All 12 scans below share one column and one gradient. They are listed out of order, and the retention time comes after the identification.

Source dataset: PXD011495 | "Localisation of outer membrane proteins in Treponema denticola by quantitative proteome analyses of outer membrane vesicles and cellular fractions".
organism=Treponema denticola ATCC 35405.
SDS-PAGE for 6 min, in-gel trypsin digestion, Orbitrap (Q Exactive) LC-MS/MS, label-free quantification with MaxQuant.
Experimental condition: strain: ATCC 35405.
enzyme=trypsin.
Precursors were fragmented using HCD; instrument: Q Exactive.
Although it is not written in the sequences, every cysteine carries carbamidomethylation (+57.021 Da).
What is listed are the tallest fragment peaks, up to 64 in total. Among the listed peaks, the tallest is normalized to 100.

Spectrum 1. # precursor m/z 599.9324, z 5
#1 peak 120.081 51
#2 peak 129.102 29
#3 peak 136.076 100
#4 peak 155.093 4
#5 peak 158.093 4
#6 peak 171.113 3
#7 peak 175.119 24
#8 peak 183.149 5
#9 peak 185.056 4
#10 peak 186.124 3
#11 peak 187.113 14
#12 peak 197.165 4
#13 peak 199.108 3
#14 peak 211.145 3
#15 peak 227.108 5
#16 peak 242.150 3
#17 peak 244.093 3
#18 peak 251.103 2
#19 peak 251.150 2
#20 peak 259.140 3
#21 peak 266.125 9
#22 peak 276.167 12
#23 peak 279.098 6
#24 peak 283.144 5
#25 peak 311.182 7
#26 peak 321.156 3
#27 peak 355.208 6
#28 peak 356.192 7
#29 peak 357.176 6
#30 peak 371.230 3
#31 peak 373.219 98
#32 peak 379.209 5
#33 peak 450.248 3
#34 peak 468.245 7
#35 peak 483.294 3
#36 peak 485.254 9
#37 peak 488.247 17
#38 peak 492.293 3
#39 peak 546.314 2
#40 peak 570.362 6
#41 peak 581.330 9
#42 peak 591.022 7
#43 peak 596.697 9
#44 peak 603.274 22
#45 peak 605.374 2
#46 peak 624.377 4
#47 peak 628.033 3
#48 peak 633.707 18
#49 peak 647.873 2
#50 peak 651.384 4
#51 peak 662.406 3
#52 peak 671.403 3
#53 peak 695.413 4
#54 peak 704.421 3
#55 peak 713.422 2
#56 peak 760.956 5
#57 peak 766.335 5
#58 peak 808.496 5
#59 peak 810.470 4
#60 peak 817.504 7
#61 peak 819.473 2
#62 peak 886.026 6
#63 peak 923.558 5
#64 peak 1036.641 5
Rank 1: KLENIPISGKDVLLIHQIAFYDDPTR
Reliability: secure, 99%
Peak assignments:
mz,ion
120.081,imm(F)
136.076,imm(Y)
158.093,y1-NH3
171.113,int. PT-CO
175.119,y1
183.149,int. IP-CO
186.124,int. GK
187.113,y3 2+
199.108,int. PT
211.145,int. IP
242.150,int. QI
244.093,int. EN
251.103,int. YD-CO
251.150,int. IH
259.140,y2-NH3
266.125,int. HQ
276.167,y2
279.098,int. YD
355.208,y3-H2O
356.192,y3-NH3
357.176,int. LEN
371.230,b3
373.219,y3
379.209,int. IHQ
450.248,int. HQIA
468.245,b4-NH3
483.294,int. PISGK
488.247,y4
492.293,int. LIHQ
581.330,b5-NH3
591.022,b16 3+
603.274,y5
633.707,b17 3+
647.873,b12 2+
671.403,b18 3+
695.413,b6
704.421,b13 2+
760.956,b14 2+
766.335,y6
808.496,b7
817.504,b15 2+
886.026,b16 2+
Eluted at 76.1 min

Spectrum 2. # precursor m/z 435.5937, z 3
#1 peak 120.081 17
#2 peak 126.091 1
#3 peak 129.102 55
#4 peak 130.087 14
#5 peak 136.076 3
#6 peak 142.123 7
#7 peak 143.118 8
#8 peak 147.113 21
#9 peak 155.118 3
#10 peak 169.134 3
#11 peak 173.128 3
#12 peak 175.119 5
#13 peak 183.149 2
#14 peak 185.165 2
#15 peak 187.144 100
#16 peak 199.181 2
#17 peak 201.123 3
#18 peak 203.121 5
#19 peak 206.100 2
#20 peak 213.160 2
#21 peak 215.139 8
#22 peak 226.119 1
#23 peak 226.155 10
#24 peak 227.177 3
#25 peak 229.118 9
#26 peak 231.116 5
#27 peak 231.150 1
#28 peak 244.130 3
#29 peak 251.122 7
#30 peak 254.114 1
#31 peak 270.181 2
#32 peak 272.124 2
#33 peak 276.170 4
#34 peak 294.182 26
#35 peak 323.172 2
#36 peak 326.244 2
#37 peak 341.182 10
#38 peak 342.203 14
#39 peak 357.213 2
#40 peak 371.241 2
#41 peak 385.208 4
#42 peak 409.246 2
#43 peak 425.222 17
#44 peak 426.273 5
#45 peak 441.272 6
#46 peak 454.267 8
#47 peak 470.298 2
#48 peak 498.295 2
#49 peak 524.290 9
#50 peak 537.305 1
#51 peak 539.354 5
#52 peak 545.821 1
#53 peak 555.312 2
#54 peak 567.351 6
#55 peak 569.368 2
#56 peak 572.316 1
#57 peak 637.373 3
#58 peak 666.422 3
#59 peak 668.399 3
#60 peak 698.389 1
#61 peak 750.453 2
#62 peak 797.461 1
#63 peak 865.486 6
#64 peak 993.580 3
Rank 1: TLPKDLLVMFK
Reliability: secure, 99%
Peak assignments:
mz,ion
120.081,imm(F)
129.102,y1-H2O
130.087,y1-NH3
147.113,y1
185.165,int. LV-CO
187.144,a2
199.181,int. LL-CO
201.123,int. DL-CO
203.121,int. VM-CO
213.160,int. LV
215.139,b2
226.155,int. PK
227.177,int. LL
229.118,int. DL
231.116,int. VM
244.130,int. KD
276.170,y2-H2O
294.182,y2
326.244,int. LLV
341.182,int. PKD
342.203,int. DLL
357.213,int. KDL
425.222,y3
441.272,int. DLLV
454.267,int. LPKD
470.298,int. KDLL
524.290,y4
537.305,b5-H2O
545.821,y9 2+
555.312,b5
567.351,int. PKDLL
637.373,y5
666.422,int. PKDLLV
668.399,b6
750.453,y6
865.486,y7
993.580,y8
Eluted at 76.8 min

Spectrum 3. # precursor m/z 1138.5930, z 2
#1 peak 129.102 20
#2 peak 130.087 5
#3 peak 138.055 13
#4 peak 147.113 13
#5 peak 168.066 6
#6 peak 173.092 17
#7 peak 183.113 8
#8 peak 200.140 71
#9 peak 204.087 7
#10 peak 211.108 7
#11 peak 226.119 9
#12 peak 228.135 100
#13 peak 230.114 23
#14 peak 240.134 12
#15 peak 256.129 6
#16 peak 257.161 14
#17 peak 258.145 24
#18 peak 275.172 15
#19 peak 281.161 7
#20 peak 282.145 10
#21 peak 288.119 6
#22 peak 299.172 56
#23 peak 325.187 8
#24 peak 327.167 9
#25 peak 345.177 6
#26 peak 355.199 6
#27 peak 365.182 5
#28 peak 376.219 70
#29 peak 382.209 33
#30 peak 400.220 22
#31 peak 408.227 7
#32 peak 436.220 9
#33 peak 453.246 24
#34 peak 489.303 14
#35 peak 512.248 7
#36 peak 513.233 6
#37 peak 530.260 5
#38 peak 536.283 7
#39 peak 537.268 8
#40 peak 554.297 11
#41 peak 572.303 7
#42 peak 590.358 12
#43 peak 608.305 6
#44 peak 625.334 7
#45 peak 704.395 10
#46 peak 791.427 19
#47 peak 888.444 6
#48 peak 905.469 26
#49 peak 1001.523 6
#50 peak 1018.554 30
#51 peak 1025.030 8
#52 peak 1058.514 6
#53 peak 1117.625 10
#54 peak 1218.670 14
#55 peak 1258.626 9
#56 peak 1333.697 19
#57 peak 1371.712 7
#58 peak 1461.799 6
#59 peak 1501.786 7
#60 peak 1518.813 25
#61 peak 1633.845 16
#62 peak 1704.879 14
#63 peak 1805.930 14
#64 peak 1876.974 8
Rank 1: NLATATADGKDTVLNSNTITQK
Reliability: secure, 99%
Peak assignments:
mz,ion
129.102,y1-H2O
130.087,y1-NH3
147.113,y1
173.092,int. AT
200.140,a2
211.108,b2-NH3
228.135,b2
230.114,int. TQ
257.161,y2-H2O
258.145,y2-NH3
275.172,y2
281.161,b3-H2O
282.145,b3-NH3
288.119,int. TAD
299.172,b3
327.167,int. KDT-H2O
345.177,int. KDT
376.219,y3
382.209,b4-H2O
400.220,b4
453.246,b5-H2O
489.303,y4
554.297,b6-H2O
572.303,b6
625.334,b7-H2O
704.395,y6
791.427,y7
888.444,y8-NH3
905.469,y8
1018.554,y9
1025.030,y20 2+
1058.514,b11
1117.625,y10
1218.670,y11
1258.626,b13
1333.697,y12
1371.712,b14
1461.799,y13
1501.786,y14-NH3
1518.813,y14
1633.845,y15
1704.879,y16
1805.930,y17
1876.974,y18
Eluted at 51.8 min

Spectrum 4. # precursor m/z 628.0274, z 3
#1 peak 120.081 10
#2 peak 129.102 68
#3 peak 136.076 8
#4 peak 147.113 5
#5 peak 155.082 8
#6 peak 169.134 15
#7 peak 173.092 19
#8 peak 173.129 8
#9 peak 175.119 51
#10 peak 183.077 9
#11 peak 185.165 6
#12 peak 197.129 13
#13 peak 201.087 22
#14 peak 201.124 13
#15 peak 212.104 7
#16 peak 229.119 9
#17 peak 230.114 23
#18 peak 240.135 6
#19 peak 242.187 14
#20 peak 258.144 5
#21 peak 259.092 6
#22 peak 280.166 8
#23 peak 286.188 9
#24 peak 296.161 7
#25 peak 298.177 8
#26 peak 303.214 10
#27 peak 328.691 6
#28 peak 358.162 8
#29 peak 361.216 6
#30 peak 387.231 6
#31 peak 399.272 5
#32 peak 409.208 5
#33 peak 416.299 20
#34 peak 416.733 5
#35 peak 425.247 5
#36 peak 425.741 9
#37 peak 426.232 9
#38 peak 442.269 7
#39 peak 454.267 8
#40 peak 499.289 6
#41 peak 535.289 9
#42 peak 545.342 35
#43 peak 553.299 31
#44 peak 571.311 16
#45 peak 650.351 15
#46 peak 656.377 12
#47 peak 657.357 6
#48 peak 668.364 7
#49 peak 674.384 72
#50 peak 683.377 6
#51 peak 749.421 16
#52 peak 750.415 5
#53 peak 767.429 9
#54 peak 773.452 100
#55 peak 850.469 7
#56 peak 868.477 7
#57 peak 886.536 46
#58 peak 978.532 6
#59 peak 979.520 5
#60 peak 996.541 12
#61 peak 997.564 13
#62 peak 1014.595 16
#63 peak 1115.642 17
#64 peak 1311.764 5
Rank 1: EALKEPVTQIVEEIKR
Reliability: secure, 99%
Peak assignments:
mz,ion
169.134,int. PV-CO
173.092,a2
173.129,int. VT-CO
175.119,y1
183.077,b2-H2O
197.129,int. PV
201.087,b2
201.124,int. VT
212.104,int. TQ-H2O
229.119,int. VE
230.114,int. TQ
240.135,int. KE-H2O
242.187,int. LK
258.144,int. KE
259.092,int. EE
280.166,int. PVT-H2O
286.188,y2-NH3
296.161,b3-H2O
298.177,int. PVT
303.214,y2
328.691,y5-H2O 2+
358.162,int. VEE
387.231,y6 2+
399.272,y3-NH3
416.299,y3
425.741,b8-H2O 2+
426.232,b8-NH3 2+
442.269,b4
454.267,int. KEPV
499.289,y8-NH3 2+
545.342,y4
553.299,b5-H2O
571.311,b5
650.351,b6-H2O
657.357,y5-NH3
668.364,b6
674.384,y5
749.421,b7-H2O
767.429,b7
773.452,y6
850.469,b8-H2O
868.477,b8
886.536,y7
978.532,b9-H2O
979.520,b9-NH3
996.541,b9
997.564,y8-NH3
1014.595,y8
1115.642,y9
1311.764,y11
Eluted at 64.7 min

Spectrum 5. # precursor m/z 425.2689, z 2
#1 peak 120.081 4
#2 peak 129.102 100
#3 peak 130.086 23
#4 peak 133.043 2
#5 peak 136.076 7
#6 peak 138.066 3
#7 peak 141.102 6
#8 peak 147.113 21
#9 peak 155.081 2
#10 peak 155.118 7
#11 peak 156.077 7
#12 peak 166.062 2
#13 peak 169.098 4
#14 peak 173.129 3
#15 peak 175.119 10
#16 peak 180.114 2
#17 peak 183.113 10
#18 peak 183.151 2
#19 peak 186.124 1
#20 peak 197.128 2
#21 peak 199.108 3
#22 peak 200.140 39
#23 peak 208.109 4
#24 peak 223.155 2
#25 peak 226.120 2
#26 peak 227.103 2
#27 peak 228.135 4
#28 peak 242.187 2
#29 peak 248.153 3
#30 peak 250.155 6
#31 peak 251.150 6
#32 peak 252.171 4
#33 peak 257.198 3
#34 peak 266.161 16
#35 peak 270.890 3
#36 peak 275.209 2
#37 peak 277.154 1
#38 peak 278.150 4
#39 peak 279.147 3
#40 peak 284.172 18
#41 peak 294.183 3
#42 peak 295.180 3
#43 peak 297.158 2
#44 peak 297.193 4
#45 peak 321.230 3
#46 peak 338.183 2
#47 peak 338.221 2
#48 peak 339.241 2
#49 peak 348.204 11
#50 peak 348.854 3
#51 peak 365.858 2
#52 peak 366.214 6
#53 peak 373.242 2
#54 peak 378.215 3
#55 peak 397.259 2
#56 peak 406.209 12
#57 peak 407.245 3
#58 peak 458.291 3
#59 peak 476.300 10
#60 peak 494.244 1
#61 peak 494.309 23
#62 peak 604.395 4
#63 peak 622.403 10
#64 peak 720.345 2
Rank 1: NLKPLHK
Reliability: secure, 99%
Peak assignments:
mz,ion
129.102,y1-H2O
130.086,y1-NH3
147.113,y1
200.140,a2
228.135,b2
266.161,y2-H2O
284.172,y2
338.221,b3-H2O
339.241,int. LKP
348.204,int. PLH
397.259,y3
476.300,y4-H2O
494.309,y4
622.403,y5
Eluted at 22.0 min

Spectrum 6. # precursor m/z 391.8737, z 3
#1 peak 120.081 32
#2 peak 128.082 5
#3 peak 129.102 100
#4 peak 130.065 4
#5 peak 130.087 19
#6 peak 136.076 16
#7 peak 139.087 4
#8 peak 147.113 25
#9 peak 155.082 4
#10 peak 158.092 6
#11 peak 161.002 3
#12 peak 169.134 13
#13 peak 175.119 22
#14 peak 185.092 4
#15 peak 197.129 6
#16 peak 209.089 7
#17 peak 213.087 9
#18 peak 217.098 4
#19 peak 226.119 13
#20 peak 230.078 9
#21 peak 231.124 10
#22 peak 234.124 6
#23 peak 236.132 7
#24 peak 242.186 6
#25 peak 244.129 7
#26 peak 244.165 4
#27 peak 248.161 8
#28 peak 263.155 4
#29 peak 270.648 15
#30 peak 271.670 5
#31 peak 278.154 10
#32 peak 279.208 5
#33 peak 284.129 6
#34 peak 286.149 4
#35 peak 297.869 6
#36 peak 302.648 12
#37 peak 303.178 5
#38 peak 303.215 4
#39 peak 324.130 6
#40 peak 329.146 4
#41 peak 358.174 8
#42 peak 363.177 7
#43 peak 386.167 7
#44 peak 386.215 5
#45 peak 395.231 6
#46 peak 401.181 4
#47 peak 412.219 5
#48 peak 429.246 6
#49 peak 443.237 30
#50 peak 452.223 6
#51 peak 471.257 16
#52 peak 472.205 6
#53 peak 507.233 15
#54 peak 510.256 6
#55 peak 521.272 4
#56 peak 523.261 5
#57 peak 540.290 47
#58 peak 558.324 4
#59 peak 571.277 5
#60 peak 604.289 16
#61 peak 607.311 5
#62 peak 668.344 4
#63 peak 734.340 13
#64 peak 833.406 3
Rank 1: LKNDVPGM[Oxidation]QR
Reliability: secure, 99%
Peak assignments:
mz,ion
158.092,y1-NH3
175.119,y1
217.098,y3-NH3 2+
236.132,b4 2+
242.186,b2
270.648,y5-CH4SO 2+
286.149,y2-NH3
302.648,y5 2+
303.178,y2
386.215,y3-CH4SO
401.181,y7-NH3 2+
443.237,y4-CH4SO
471.257,b4
507.233,y4
540.290,y5-CH4SO
604.289,y5
Apparently also in the isolation window: DKHADPDFTK (3+), giving y1 147.113, b2 244.129, y2 248.161, y3 395.231, b4 452.223, y4 510.256, y5 607.311
Eluted at 22.6 min

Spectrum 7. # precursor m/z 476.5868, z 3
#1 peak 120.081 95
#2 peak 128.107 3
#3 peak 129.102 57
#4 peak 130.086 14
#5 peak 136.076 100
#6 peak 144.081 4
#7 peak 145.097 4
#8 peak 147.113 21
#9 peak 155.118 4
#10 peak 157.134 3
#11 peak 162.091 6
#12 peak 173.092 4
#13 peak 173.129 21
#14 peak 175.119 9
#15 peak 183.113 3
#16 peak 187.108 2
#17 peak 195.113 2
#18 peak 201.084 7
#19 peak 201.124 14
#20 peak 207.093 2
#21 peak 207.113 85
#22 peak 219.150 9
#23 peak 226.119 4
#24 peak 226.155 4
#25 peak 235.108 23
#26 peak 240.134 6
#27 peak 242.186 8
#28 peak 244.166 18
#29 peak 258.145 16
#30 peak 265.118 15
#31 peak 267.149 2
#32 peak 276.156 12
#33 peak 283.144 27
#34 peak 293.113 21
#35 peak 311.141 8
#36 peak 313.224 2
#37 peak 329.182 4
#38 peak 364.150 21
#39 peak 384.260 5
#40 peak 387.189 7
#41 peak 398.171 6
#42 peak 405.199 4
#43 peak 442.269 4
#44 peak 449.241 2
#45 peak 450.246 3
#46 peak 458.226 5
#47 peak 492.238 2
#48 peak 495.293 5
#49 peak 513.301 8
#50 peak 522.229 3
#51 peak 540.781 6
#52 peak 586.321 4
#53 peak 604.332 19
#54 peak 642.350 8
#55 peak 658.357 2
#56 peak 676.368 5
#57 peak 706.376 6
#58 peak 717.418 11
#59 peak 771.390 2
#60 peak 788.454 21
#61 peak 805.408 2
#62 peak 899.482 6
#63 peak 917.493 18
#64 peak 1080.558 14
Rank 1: ISFYEALKAEEK
Reliability: secure, 99%
Peak assignments:
mz,ion
120.081,imm(F)
129.102,y1-H2O
130.086,y1-NH3
136.076,imm(Y)
147.113,y1
173.129,a2
183.113,b2-H2O
201.124,b2
207.113,int. SF-CO
235.108,int. SF
242.186,int. LK
258.145,y2-H2O
265.118,int. YE-CO
276.156,y2
283.144,int. FY-CO
293.113,int. YE
311.141,int. FY
313.224,int. ALK
329.182,int. KAE
364.150,int. YEA
384.260,int. ALKA
387.189,y3-H2O
398.171,int. SFY
405.199,y3
442.269,int. EALK
450.246,y8-H2O 2+
458.226,y4-H2O
540.781,y9 2+
586.321,y5-H2O
604.332,y5
717.418,y6
788.454,y7
899.482,y8-H2O
917.493,y8
1080.558,y9
Eluted at 62.1 min

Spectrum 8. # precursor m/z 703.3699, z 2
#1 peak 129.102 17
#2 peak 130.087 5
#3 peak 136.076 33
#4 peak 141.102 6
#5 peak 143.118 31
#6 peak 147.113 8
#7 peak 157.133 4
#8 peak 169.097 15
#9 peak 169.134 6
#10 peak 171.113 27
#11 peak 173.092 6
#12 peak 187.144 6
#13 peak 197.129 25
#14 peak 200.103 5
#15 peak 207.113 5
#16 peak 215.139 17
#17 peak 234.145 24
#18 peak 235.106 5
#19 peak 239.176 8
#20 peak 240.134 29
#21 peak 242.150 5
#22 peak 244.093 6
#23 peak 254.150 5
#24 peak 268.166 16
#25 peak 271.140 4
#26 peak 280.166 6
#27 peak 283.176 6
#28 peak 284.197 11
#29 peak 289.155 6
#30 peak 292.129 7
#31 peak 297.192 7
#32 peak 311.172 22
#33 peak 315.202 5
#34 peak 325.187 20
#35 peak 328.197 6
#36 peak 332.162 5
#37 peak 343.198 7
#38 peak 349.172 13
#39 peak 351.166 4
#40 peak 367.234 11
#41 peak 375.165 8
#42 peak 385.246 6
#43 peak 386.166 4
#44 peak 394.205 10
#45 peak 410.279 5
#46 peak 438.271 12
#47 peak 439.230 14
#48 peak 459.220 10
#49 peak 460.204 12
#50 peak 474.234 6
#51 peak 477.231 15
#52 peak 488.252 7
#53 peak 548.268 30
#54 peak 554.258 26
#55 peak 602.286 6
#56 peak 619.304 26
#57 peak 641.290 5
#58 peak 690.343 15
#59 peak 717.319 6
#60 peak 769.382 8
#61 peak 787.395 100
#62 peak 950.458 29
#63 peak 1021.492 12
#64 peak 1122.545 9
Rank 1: GLLTAYPAAAQDSK
Reliability: secure, 99%
Peak assignments:
mz,ion
129.102,y1-H2O
130.087,y1-NH3
136.076,imm(Y)
141.102,int. PA-CO
143.118,a2
147.113,y1
169.097,int. PA
171.113,b2
173.092,int. TA
187.144,int. LT-CO
197.129,int. LT-H2O
200.103,int. AQ
207.113,int. AY-CO
215.139,int. LT
234.145,y2
235.106,int. AY
240.134,int. PAA
244.093,int. QD
271.140,int. AAQ
284.197,b3
311.172,int. PAAA
332.162,int. AYP
349.172,y3
367.234,b4-H2O
385.246,b4
386.166,int. AAQD
394.205,y8 2+
438.271,b5-H2O
439.230,int. PAAAQ
459.220,y4-H2O
460.204,y4-NH3
477.231,y4
548.268,y5
554.258,int. PAAAQD
619.304,y6
690.343,y7
769.382,y8-H2O
787.395,y8
950.458,y9
1021.492,y10
1122.545,y11
Eluted at 55.4 min

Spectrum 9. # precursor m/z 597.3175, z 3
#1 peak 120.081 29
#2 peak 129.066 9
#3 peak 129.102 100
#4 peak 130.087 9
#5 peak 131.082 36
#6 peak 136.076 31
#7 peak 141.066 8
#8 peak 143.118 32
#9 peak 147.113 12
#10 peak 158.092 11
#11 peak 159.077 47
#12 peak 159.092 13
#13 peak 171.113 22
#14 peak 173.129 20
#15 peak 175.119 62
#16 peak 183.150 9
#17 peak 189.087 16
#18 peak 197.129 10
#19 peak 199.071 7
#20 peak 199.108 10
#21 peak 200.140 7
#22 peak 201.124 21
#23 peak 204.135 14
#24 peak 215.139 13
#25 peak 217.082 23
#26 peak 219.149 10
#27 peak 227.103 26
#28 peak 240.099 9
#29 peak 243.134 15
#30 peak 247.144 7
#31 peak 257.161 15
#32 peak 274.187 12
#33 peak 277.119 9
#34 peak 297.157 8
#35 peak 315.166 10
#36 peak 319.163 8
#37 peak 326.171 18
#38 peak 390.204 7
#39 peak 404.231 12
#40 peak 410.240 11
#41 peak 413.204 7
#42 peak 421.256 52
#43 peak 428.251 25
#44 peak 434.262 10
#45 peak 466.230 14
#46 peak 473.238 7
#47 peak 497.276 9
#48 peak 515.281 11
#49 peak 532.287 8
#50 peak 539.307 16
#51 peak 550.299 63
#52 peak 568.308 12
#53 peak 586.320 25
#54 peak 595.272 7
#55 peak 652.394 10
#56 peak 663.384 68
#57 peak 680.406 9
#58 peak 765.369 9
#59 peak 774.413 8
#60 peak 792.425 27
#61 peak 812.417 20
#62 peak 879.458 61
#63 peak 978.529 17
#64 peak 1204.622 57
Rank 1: ASDAKLPEVSELEFVR
Reliability: secure, 99%
Peak assignments:
mz,ion
120.081,imm(F)
131.082,a2
141.066,b2-H2O
158.092,y1-NH3
159.077,b2
175.119,y1
189.087,int. SE-CO
199.071,int. SE-H2O
199.108,int. PE-CO
200.140,int. AK
215.139,int. EL-CO
217.082,int. SE
219.149,int. FV-CO
227.103,int. PE
243.134,int. EL
247.144,int. FV
257.161,y2-NH3
274.187,y2
277.119,int. EF
315.166,int. DAK
326.171,int. PEV
390.204,int. LEF
404.231,y3-NH3
413.204,int. PEVS
421.256,y3
428.251,int. DAKL
473.238,b5
532.287,y4-H2O
550.299,y4
568.308,b6-H2O
586.320,b6
663.384,y5
774.413,y6-H2O
792.425,y6
812.417,b8
879.458,y7
978.529,y8
1204.622,y10
Eluted at 73.2 min

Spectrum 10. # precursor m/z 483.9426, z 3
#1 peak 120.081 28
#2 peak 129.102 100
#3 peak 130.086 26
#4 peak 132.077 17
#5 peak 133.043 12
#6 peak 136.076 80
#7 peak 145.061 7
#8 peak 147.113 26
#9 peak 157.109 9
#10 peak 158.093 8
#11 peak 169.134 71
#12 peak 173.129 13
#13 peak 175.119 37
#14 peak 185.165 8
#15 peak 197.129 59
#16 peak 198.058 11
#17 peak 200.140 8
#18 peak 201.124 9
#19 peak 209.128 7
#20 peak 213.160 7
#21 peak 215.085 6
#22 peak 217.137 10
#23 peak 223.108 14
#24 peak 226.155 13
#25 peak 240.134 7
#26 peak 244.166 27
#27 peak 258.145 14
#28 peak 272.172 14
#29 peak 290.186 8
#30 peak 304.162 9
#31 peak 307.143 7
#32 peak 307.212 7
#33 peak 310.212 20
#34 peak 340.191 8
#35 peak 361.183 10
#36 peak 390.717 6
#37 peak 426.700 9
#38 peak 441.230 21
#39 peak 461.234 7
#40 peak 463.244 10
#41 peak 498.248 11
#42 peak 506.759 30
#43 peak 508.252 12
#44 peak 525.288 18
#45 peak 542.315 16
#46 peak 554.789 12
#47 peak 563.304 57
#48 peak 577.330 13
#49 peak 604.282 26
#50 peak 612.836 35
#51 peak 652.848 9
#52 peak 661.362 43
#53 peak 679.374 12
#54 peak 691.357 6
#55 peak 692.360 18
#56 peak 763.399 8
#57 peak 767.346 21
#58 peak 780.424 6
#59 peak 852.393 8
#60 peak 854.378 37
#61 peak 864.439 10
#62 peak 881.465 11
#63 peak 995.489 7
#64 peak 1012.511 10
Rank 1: KPVIMTTHGGRPR
Reliability: secure, 99%
Peak assignments:
mz,ion
157.109,y1-H2O
158.093,y1-NH3
175.119,y1
209.128,b2-NH3
226.155,b2
272.172,y2
307.212,b3-H2O
310.212,int. PVI
340.191,y6 2+
390.717,y7 2+
498.248,y9-NH3 2+
506.759,y9 2+
525.288,y5-NH3
542.315,y5
554.789,y10-NH3 2+
563.304,y10 2+
612.836,y11 2+
652.848,y12-NH3 2+
661.362,y12 2+
679.374,y6
763.399,y7-NH3
780.424,y7
864.439,y8-NH3
881.465,y8
995.489,y9-NH3
1012.511,y9
Eluted at 25.7 min

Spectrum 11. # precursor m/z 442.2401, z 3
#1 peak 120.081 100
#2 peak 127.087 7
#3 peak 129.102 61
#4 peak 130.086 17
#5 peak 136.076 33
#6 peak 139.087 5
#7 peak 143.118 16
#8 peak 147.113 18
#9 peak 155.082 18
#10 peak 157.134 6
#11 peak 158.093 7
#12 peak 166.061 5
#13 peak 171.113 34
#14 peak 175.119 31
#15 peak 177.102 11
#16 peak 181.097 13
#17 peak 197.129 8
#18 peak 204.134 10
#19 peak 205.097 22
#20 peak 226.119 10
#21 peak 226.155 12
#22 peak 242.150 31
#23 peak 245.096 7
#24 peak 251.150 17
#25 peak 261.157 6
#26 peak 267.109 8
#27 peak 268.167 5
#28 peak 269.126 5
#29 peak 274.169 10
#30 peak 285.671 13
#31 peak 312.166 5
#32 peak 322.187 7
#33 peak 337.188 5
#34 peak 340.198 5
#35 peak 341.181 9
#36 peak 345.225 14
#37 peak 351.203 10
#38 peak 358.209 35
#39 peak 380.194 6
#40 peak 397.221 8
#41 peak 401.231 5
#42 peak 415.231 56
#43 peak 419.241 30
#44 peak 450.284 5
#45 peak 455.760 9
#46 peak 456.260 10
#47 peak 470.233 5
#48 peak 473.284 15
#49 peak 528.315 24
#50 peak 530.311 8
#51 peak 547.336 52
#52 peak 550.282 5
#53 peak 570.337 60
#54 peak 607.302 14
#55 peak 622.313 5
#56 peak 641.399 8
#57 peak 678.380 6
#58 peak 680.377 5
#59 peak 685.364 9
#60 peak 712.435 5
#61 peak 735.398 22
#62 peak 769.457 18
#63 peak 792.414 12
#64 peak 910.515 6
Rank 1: M[Oxidation]PGLPKDPQAVR
Reliability: secure, 98%
Peak assignments:
mz,ion
158.093,y1-NH3
175.119,y1
181.097,b2-CH4SO
245.096,b2
285.671,y5 2+
312.166,b6-NH3 2+
345.225,y3
351.203,b4-CH4SO
455.760,y8 2+
456.260,y4-NH3
473.284,y4
570.337,y5
685.364,y6
910.515,y8
Apparently also in the isolation window: IGALIGPGGK (2+), giving y1 147.113, b2 171.113, y2 204.134, b3 242.150, y3 261.157, y4 358.209, y5 415.231, y6 528.315, y7 641.399, y8 712.435, y9 769.457
Eluted at 44.6 min

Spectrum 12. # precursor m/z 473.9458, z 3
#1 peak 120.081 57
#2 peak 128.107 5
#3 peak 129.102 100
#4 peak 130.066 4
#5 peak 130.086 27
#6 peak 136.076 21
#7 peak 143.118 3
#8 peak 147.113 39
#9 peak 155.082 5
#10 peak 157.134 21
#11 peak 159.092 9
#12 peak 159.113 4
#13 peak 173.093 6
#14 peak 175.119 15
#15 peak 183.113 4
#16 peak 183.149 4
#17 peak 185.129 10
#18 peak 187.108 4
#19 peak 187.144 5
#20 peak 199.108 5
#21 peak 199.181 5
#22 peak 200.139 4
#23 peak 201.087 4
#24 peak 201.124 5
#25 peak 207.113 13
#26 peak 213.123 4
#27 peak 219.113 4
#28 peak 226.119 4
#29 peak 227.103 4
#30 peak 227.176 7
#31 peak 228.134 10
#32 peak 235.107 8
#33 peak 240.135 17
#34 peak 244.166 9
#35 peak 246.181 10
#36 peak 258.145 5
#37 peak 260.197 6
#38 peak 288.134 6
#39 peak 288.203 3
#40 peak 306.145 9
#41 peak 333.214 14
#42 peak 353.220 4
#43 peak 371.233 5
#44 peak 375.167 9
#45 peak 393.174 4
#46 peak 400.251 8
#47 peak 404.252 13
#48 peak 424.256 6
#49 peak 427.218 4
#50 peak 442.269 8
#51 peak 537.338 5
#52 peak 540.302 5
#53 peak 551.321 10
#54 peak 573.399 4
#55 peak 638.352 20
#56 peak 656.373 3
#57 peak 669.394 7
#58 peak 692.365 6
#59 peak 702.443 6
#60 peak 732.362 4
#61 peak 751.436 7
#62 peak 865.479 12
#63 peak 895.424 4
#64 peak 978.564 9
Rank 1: LAEKLNISFASVK
Reliability: secure, 99%
Peak assignments:
mz,ion
120.081,imm(F)
129.102,y1-H2O
130.086,y1-NH3
147.113,y1
157.134,a2
159.113,int. SV-CO
173.093,int. AE-CO
183.113,int. IS-H2O
185.129,b2
187.108,int. SV
200.139,int. LN-CO
201.087,int. AE
201.124,int. IS
207.113,int. SF-CO
213.123,b4-NH3 2+
219.113,int. FA
228.134,int. LN
235.107,int. SF
240.135,int. EK-H2O
246.181,y2
258.145,int. EK
288.134,int. SFA-H2O
306.145,int. SFA
333.214,y3
393.174,int. SFAS
404.252,y4
424.256,b4-H2O
442.269,b4
537.338,b5-H2O
551.321,y5
638.352,y6
669.394,b6
751.436,y7
865.479,y8
978.564,y9
Eluted at 61.6 min